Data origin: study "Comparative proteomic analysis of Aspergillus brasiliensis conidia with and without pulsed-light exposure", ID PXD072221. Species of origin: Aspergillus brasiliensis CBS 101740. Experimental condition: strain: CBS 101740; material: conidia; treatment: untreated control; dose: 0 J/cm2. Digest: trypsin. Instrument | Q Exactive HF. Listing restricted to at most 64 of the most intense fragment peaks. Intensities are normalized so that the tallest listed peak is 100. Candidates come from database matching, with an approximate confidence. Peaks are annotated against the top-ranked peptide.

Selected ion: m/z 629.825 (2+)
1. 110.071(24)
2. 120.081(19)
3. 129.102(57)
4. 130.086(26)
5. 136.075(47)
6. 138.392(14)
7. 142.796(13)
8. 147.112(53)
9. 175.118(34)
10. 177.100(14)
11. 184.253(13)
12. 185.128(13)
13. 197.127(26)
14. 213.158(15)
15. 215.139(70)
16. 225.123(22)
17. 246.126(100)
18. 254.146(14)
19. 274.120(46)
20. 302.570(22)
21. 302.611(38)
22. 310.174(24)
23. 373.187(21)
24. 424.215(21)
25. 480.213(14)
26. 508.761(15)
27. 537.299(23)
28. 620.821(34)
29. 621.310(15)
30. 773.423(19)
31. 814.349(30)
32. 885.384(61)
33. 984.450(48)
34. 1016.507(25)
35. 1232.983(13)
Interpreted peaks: H immonium = 110.071; y(1)-H2O = 129.102; y(1)-NH3 = 130.086; Y immonium = 136.075; y(1) = 147.112; int VI = 213.158; a(2) = 215.139; b(2)-H2O = 225.123; y(2) = 310.174; y(3) = 424.215; y(9)++ = 508.761; y(4) = 537.299; p-NH3++ = 621.310; y(6) = 773.423; y(9) = 1016.507
Proposed sequence: ELGADHVINYK (very high)
Modified residues: none; Elemental formula: C56H87N15O18; Theoretical neutral mass: 1257.6354 Da; Matched intensity: 44%; Backbone bonds with an ion: 6 of 10; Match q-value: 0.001; Protein match: Enoyl reductase (ER) domain-containing protein (ASPBRDRAFT_126966, A0A1L9UHT2); Location: 208-218; Observed mass: 1257.635 Da
Apparently also in the isolation window: C(+57.02)LVAGTSAYC(+57.02)R/2 at m/z 629.29, with y(1) = 175.118; b(2) = 274.120; b(3) = 373.187; y(7) = 814.349; y(8) = 885.384; y(9) = 984.450